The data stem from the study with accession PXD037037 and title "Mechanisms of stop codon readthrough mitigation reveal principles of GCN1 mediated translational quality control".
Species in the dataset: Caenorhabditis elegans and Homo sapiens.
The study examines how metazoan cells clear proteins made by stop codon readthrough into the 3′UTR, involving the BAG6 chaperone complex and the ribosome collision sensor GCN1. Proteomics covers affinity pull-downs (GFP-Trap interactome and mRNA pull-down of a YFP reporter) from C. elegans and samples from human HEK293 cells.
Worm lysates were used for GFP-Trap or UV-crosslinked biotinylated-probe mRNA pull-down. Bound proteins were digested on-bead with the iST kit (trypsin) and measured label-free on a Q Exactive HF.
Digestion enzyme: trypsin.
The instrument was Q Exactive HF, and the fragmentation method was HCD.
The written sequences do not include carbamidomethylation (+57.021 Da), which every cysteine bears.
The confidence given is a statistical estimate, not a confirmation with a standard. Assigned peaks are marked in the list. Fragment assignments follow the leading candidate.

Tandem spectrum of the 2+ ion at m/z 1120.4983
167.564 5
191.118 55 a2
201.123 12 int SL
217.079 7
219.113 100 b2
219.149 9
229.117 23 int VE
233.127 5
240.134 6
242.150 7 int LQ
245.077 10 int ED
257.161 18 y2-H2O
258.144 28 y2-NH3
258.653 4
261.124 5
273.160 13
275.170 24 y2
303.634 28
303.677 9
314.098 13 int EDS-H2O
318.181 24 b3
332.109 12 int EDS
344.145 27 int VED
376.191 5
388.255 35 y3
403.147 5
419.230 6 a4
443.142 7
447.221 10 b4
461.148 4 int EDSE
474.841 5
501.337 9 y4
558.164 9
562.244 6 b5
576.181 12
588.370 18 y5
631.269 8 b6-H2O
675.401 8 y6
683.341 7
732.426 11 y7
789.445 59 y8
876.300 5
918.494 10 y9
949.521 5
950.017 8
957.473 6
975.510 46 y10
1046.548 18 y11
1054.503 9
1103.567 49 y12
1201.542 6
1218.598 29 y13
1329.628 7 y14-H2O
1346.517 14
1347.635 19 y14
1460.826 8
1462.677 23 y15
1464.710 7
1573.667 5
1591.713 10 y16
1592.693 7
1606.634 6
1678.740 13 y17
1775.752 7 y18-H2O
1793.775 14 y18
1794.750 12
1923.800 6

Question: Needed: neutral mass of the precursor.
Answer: 2238.982 Da, i.e. (m/z − 1.00728) × 2.

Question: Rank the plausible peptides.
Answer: AFVEDSEDEDGAGEGGSSLLQK [99%]

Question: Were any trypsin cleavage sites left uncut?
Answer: Zero.